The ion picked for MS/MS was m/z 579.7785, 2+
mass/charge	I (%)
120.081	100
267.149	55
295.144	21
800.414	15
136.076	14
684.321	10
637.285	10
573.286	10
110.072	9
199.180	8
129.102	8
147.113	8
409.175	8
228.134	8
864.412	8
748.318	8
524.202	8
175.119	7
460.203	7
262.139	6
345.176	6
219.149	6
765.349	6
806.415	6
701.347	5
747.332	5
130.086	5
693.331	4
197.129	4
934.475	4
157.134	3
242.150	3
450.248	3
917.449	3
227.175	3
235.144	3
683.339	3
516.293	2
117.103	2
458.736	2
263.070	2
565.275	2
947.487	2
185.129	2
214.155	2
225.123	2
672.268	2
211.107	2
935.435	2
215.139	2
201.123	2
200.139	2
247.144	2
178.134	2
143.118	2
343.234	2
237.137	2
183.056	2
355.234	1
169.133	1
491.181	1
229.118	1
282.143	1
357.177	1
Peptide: FFVQLDM[+15.9949]DK
Conf.: 0.99
Mods: oxidation on M7
Calculated monoisotopic mass: 1157.5427 Da
Precursor mass error: -0.2 ppm
Matched intensity: 74%
Precursor neutral mass: 1157.542 Da
Fragment ions:
147.113 → y1
262.139 → y2
409.175 → y3
524.202 → y4
637.285 → y5
765.349 → y6
864.412 → y7
295.144 → b2
129.102 → y1-H2O
130.086 → y1-NH3
345.176 → y3-CH4SO
460.203 → y4-CH4SO
573.286 → y5-CH4SO
701.347 → y6-CH4SO
747.332 → y6-H2O
748.318 → y6-NH3
800.414 → y7-CH4SO
947.487 → y8-CH4SO
267.149 → a2
200.139 → VQ-CO internal
201.123 → LD-CO internal
214.155 → QL-CO internal
219.149 → FV-CO internal
228.134 → VQ internal
229.118 → LD internal
242.150 → QL internal
247.144 → FV internal
263.070 → DM[+15.9949] internal
357.177 → QLD internal
491.181 → LDM[+15.9949]D internal
120.081 → F immonium

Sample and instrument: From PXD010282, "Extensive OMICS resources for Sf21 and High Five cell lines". Organisms in this study: Spodoptera frugiperda and Trichoplusia ni. The sample: strain: Sf21; material: cells; extract: tryptic peptides, high pH reversed-phase prefractionated; method: MaxQuant Andromeda peak list, HCD FTMS. The enzyme used for digestion was trypsin. Fragment m/z values are singly charged equivalents where a charge could be assigned, and as recorded otherwise.